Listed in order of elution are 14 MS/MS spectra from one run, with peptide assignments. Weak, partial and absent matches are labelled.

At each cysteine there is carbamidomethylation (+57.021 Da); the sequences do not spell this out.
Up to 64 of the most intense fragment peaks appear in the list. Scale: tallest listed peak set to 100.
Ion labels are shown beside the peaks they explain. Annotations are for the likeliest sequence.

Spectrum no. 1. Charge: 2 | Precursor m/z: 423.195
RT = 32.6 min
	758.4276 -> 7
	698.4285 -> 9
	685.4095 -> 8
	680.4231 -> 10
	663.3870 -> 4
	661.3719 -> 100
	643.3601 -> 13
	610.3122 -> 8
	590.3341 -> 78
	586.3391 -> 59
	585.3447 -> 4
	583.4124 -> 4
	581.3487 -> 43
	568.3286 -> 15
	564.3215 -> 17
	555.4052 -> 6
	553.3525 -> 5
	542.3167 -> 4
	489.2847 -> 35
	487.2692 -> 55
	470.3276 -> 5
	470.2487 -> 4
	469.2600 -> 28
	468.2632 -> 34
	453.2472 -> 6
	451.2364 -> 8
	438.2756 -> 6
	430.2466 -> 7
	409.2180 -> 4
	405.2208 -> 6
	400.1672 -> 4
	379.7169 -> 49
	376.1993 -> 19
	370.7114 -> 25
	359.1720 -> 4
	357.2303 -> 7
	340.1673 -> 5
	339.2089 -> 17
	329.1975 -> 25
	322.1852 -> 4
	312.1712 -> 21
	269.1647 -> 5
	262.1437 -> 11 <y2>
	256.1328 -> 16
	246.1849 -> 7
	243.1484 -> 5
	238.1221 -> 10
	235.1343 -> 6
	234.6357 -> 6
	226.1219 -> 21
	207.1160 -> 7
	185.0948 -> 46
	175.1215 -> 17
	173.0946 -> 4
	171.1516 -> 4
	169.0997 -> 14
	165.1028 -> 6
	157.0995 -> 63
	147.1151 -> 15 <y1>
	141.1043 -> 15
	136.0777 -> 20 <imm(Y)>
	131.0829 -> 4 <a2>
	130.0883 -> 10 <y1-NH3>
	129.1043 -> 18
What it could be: {"GTYDFDK": 0.80}
Precursor neutral mass: 844.375 Da

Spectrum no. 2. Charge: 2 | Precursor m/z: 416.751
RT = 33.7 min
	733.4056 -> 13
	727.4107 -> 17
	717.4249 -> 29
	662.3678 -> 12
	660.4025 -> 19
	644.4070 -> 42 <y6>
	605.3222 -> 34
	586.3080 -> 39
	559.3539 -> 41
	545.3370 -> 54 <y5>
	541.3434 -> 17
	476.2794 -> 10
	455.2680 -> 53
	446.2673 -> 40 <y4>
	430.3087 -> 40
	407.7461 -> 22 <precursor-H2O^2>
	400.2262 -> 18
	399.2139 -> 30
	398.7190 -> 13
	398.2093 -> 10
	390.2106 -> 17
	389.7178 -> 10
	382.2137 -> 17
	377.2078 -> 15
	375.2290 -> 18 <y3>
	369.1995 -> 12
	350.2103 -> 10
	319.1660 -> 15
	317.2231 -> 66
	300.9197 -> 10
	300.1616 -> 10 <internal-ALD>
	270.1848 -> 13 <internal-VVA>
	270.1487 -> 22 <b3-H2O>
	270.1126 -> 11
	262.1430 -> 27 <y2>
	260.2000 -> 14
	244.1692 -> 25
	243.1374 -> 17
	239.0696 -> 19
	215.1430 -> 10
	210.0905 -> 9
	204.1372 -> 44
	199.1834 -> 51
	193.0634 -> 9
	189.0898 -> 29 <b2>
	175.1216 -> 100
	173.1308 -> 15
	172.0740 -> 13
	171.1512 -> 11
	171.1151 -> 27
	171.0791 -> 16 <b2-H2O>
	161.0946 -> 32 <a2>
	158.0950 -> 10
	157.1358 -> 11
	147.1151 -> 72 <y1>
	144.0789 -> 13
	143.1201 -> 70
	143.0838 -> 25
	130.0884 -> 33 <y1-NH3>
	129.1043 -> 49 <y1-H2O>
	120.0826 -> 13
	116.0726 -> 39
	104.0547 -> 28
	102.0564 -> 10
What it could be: {"STVVALDK": 0.90}
Precursor neutral mass: 831.487 Da

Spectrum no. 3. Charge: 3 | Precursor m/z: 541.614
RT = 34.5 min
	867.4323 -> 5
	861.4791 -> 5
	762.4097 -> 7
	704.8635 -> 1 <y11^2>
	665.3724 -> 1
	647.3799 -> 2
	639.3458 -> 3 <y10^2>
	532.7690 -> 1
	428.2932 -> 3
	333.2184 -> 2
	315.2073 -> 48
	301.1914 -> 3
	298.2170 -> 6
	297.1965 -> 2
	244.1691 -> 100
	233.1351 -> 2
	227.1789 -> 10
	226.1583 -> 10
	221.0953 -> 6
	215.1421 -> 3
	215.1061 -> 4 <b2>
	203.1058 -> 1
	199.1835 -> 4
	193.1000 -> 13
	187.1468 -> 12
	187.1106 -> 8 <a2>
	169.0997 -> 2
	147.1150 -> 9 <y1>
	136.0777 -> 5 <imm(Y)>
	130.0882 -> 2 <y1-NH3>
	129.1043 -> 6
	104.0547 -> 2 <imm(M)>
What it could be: {"DVMPTYYHNNLKK": 0.90}
From protein: Uncharacterized protein (CNY62_02905, A0A291BW23); Taxon: Brochothrix thermosphacta; Precursor neutral mass: 1621.820 Da

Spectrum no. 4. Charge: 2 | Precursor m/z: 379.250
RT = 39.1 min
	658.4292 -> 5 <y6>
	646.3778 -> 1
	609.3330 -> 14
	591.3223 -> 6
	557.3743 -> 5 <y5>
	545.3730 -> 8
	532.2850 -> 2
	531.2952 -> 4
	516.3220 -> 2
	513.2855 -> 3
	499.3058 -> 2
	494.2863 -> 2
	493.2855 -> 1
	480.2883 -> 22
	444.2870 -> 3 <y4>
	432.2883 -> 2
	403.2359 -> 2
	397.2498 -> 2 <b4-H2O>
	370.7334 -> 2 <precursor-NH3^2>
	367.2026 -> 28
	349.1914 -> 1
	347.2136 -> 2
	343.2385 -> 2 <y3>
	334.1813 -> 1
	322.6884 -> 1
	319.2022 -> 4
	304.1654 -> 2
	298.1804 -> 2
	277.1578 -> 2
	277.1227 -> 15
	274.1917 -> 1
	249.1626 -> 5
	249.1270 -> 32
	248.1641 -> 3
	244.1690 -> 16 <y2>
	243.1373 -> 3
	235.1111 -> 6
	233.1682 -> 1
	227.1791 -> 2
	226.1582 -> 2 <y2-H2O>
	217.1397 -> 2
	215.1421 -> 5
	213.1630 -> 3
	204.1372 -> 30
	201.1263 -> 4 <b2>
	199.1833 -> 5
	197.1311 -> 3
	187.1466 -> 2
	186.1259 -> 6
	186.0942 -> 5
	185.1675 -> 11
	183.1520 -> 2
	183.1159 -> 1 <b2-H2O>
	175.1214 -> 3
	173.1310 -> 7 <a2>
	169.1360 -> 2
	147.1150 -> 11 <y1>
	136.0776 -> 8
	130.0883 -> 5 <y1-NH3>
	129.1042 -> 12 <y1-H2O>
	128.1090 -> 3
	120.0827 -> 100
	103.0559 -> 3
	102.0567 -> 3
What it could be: {"VTITVPK": 0.90}
Precursor neutral mass: 756.485 Da

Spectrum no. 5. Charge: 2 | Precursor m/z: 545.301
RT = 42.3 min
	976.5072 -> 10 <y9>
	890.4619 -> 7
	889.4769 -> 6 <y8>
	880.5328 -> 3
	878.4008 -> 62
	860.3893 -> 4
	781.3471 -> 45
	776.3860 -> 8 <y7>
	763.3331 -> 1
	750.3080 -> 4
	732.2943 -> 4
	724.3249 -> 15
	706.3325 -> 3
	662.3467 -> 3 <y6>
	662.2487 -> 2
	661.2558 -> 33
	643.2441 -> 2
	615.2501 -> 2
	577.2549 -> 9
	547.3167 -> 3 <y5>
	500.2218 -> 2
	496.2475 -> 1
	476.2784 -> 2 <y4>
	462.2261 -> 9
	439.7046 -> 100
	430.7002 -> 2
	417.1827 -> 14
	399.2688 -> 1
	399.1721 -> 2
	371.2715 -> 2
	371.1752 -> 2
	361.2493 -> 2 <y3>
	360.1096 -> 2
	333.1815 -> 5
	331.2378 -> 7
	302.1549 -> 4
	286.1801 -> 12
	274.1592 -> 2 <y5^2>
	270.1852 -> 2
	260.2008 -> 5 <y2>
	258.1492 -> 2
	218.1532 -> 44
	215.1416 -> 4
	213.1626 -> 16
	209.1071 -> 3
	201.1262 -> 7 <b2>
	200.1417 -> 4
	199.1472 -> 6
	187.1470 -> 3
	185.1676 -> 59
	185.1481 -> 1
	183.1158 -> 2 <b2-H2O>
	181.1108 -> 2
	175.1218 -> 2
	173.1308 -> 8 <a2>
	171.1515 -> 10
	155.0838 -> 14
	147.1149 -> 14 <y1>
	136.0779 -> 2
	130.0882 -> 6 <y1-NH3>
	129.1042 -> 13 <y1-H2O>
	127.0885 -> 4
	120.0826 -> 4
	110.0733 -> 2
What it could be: {"ISLNDADTLK": 0.90}
Precursor neutral mass: 1088.587 Da

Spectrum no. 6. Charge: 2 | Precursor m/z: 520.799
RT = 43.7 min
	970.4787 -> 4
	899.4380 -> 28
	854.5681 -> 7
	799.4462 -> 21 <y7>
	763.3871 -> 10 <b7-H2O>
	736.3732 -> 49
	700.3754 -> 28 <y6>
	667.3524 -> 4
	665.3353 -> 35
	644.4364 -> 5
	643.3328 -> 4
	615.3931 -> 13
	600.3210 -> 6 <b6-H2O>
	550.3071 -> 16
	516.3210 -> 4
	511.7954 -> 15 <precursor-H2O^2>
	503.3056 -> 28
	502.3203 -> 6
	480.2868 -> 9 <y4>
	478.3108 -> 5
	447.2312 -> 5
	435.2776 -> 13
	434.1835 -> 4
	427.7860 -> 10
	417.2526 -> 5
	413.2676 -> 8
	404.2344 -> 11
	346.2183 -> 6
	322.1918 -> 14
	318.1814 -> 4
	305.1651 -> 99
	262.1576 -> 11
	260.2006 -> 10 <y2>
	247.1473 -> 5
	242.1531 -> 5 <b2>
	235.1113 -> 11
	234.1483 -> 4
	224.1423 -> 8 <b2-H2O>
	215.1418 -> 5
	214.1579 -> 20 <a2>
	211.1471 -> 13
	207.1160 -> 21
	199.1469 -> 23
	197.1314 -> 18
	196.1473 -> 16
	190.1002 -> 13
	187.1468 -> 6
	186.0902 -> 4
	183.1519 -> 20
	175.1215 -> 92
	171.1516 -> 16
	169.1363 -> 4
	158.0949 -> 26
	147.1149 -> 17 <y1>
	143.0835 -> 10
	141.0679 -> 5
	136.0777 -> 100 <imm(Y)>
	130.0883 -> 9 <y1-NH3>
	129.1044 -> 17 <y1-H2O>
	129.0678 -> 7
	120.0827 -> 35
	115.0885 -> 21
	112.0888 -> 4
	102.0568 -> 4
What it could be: {"QIVGYGYIK": 0.99}
From protein: Uncharacterized protein (BTBSAS_10055, A0A1D2KV13); Taxon: Brochothrix thermosphacta; Precursor neutral mass: 1039.583 Da
Probably mixed in: AAYADDFIR [z=2] - 143.0835 [b2], 175.1215 [y1], 435.2776 [y3], 550.3071 [y4], 665.3353 [y5], 736.3732 [y6], 899.4380 [y7], 970.4787 [y8]

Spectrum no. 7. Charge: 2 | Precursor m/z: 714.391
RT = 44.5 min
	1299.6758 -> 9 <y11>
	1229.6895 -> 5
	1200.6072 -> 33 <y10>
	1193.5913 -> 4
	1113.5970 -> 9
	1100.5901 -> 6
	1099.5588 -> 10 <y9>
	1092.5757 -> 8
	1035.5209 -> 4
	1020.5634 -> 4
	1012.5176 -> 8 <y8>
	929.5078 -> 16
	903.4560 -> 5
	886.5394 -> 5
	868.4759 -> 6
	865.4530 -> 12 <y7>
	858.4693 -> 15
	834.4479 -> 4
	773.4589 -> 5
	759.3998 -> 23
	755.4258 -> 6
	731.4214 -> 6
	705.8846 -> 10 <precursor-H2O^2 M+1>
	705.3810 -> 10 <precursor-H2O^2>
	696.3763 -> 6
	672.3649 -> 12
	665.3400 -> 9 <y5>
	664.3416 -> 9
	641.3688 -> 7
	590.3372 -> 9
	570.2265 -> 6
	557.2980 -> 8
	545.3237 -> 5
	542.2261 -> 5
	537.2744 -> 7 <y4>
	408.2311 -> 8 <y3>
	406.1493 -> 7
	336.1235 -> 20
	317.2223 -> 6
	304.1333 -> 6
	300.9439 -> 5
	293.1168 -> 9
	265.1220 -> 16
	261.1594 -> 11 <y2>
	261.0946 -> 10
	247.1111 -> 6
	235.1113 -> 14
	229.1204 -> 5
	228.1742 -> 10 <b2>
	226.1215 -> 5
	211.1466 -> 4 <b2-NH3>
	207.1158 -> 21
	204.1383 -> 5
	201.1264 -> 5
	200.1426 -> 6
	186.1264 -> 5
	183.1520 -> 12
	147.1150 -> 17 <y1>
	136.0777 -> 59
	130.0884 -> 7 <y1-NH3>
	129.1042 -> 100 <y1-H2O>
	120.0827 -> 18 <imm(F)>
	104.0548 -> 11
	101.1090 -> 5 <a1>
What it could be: {"KVTSFSLQEFNK": 0.99}
Precursor neutral mass: 1426.767 Da

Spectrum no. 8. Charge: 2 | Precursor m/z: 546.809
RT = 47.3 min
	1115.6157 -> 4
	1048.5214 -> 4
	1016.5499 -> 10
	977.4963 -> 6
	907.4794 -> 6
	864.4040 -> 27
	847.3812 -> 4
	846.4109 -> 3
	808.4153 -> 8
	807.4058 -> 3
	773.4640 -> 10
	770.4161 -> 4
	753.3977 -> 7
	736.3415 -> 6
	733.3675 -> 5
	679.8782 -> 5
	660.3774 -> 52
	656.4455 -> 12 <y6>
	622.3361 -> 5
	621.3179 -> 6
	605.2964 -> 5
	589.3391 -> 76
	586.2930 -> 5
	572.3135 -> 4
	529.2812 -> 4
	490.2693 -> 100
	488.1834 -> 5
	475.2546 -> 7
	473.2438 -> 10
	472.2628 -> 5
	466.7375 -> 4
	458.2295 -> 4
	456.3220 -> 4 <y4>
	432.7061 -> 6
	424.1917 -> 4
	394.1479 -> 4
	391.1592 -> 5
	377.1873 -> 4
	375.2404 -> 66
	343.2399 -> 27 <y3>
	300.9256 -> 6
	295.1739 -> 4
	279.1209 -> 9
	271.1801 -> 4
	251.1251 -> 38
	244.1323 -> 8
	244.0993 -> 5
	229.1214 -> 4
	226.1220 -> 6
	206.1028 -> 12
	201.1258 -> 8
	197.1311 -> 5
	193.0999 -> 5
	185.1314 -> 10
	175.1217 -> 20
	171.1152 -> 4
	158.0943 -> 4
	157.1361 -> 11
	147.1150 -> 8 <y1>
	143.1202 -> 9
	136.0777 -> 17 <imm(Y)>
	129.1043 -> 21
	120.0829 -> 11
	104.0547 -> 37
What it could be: {"ESGYSLIPVK": 0.90}
From protein: SsrA-binding protein (smpB, A0A1D2LX10); Taxon: Brochothrix thermosphacta; Precursor neutral mass: 1091.603 Da

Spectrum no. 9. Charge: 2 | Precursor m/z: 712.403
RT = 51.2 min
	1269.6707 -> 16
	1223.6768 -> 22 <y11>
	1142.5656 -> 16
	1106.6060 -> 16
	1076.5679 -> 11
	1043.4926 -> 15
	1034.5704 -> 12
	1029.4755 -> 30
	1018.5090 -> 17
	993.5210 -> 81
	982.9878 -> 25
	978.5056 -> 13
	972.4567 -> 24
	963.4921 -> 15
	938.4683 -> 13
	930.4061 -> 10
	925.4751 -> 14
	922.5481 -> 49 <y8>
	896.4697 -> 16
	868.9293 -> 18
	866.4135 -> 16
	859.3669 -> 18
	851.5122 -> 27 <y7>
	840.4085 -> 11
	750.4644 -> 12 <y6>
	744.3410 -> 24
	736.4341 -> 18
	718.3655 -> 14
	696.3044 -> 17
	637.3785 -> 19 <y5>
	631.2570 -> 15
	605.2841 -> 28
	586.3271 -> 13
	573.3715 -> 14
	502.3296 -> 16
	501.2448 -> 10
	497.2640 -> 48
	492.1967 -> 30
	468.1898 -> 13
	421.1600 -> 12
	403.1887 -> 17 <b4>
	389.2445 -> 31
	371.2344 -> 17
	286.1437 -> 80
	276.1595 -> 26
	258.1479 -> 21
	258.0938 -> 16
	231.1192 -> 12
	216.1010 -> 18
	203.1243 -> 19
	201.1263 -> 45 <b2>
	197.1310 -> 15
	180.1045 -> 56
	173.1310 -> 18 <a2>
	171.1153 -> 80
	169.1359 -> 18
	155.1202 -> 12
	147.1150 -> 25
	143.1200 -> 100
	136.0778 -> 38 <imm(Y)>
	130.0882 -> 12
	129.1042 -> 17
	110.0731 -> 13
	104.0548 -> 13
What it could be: {"VTSDVATLSIVYR": 0.99}
Precursor neutral mass: 1422.791 Da

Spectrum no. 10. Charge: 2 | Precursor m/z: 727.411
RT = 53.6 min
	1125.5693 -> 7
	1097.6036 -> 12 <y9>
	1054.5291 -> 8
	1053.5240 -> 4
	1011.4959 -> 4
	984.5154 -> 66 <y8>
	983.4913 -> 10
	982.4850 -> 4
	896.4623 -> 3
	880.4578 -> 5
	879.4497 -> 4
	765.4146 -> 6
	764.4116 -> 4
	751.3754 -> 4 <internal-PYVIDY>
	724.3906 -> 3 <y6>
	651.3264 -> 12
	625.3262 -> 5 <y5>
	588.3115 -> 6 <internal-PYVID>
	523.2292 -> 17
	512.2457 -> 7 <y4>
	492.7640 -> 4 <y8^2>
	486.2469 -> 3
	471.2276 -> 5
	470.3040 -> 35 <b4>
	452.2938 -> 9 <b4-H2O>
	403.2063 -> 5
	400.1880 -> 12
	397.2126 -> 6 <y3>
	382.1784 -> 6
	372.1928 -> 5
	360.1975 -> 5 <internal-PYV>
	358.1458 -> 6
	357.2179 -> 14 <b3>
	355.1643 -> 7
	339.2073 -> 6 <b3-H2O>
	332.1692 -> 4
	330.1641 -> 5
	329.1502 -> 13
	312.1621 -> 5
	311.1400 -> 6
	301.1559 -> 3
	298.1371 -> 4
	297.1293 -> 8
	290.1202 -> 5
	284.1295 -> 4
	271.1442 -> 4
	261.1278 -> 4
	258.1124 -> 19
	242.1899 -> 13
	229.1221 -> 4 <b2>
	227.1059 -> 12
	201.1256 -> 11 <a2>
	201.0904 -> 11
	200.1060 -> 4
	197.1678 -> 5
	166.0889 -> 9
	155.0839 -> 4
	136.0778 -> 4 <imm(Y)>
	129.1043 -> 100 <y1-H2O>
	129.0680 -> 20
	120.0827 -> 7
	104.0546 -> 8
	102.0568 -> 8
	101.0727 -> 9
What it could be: {"DLKIPYVIDYSK": 0.99}
From protein: Glycosyl transferase family 1 domain-containing protein (CNY62_04685, A0A1D2LXV5); Taxon: Brochothrix thermosphacta; Precursor neutral mass: 1452.807 Da

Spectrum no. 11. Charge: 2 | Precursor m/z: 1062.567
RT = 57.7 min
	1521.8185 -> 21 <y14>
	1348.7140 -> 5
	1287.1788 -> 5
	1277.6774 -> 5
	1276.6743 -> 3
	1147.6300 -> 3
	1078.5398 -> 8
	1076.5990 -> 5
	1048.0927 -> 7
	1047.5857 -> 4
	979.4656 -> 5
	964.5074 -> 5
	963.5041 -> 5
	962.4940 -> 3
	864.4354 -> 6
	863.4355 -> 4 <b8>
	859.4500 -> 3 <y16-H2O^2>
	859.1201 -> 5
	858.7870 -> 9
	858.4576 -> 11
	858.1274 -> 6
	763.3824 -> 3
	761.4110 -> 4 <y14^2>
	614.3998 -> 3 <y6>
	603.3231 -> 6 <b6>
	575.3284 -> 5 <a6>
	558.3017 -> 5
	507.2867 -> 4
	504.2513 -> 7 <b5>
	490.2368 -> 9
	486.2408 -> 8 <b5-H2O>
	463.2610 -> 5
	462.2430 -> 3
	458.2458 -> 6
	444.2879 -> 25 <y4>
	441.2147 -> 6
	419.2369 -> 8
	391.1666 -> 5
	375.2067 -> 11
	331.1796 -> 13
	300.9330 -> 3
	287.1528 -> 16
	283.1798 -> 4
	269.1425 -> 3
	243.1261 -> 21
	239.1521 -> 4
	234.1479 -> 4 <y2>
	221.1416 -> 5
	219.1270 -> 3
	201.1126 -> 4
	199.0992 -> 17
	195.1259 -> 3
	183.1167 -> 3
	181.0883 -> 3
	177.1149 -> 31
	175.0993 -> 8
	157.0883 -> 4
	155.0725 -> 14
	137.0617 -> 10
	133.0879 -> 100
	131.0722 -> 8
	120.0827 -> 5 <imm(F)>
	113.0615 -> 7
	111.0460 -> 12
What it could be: {"IGFADVPYANAEYVAVPISK": 0.90}
From protein: Quinone oxidoreductase (BTBSAS_160049, A0A1D2L2M9); Taxon: Brochothrix thermosphacta; Precursor neutral mass: 2123.119 Da

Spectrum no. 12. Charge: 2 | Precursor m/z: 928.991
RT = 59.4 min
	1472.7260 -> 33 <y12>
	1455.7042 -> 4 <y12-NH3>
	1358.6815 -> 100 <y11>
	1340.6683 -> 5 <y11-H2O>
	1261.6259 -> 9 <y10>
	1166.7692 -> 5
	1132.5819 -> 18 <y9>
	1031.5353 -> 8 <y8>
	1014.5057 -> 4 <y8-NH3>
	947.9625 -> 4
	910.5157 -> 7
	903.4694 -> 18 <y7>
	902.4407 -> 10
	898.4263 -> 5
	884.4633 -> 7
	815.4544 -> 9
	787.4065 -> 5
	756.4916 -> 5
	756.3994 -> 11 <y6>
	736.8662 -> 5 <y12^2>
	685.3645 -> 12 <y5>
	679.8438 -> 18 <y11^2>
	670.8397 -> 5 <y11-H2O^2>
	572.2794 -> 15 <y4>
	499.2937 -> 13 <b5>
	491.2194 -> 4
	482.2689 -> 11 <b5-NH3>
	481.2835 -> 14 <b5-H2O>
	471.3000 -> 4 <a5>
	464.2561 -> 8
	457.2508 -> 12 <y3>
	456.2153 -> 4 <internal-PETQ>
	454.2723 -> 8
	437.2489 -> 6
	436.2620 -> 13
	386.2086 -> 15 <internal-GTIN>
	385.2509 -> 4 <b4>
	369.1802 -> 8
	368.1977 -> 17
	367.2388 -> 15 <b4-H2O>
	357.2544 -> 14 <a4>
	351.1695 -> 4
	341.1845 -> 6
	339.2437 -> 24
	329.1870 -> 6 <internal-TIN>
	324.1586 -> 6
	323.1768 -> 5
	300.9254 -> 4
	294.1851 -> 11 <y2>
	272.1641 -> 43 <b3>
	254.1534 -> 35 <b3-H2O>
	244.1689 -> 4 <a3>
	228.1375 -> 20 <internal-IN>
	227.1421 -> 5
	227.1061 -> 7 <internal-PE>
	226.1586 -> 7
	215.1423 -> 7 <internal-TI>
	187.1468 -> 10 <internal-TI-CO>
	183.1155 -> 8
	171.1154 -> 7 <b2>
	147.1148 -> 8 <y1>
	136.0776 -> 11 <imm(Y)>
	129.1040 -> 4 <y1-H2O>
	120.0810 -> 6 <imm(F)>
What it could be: {"LGTINPETQFALDYFK": 0.99}
Precursor neutral mass: 1855.967 Da

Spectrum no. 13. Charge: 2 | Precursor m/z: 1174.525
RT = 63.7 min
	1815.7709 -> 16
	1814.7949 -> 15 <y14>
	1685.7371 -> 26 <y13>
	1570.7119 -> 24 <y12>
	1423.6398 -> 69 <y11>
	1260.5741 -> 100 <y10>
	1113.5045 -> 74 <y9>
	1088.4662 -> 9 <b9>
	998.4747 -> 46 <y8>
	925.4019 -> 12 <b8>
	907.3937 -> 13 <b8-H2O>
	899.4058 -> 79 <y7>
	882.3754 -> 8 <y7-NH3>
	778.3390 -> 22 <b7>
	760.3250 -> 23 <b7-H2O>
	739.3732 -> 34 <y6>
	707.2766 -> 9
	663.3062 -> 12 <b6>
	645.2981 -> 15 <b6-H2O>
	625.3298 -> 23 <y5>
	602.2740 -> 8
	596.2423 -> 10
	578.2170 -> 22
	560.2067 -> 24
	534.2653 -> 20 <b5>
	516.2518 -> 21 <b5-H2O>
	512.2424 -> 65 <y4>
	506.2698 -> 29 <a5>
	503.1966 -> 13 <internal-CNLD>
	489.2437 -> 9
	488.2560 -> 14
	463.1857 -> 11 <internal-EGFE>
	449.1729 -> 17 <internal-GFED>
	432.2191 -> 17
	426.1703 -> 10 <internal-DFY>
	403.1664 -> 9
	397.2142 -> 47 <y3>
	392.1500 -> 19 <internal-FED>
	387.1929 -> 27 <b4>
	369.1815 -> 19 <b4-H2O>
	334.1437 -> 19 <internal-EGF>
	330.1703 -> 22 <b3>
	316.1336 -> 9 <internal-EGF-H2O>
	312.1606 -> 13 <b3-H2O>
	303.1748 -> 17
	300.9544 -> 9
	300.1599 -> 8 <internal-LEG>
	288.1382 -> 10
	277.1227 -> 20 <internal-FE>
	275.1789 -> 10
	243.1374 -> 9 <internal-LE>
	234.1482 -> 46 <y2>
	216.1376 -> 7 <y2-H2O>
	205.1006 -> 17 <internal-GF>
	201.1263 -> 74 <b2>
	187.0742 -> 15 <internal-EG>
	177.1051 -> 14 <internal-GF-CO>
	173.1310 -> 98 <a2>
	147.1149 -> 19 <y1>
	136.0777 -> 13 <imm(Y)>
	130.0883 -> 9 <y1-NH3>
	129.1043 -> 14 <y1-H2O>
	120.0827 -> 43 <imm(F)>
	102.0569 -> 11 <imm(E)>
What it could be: {"SLEGFEDFYFDVCNLDYSK": 0.99}
From protein: Aminopeptidase (BTBSAS_200005, A0A1D2L015); Taxon: Brochothrix thermosphacta; Precursor neutral mass: 2347.035 Da

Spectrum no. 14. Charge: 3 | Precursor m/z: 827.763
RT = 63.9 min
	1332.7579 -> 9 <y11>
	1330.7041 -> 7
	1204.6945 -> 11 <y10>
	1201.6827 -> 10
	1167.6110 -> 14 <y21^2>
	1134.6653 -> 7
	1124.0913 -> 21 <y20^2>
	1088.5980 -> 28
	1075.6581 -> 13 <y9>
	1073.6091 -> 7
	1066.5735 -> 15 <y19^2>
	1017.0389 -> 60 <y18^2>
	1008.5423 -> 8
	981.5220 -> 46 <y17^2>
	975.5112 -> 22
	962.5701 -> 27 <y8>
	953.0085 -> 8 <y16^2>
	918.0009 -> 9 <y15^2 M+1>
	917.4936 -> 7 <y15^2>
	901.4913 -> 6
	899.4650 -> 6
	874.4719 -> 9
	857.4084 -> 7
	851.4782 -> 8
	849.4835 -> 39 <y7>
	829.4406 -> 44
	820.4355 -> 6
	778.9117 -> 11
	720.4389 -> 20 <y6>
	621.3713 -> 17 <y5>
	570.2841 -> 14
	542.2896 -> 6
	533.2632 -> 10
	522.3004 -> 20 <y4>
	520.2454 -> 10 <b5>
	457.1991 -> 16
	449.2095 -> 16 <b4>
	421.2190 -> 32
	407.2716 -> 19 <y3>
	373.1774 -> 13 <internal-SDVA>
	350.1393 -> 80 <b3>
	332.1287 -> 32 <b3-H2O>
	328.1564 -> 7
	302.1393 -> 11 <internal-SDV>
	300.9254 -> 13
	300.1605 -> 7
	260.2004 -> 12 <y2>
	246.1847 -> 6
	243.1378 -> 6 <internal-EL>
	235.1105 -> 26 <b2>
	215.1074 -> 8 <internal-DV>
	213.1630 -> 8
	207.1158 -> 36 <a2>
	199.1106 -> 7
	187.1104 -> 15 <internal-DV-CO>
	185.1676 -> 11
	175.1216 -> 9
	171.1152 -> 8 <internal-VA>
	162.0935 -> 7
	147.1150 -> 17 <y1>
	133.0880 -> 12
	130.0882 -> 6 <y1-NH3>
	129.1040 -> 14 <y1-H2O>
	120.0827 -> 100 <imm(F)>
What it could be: {"FSDVAGADEEKQELIEVVDFLK": 0.99}
From protein: ATP-dependent zinc metalloprotease FtsH (ftsH, A0A1D2KGM4); Taxon: Brochothrix thermosphacta; Precursor neutral mass: 2480.267 Da

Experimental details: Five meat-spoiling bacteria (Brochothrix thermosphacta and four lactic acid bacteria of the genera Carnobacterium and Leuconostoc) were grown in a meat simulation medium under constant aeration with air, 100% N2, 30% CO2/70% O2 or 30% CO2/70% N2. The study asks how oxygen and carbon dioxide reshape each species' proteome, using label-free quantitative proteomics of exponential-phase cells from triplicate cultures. Experimental condition: material: bacterial cells; medium: meat simulation medium; time: exponential growth phase. Proteolysis: trypsin. The fragmentation method was HCD, and the measurements were made on Q Exactive HF-X.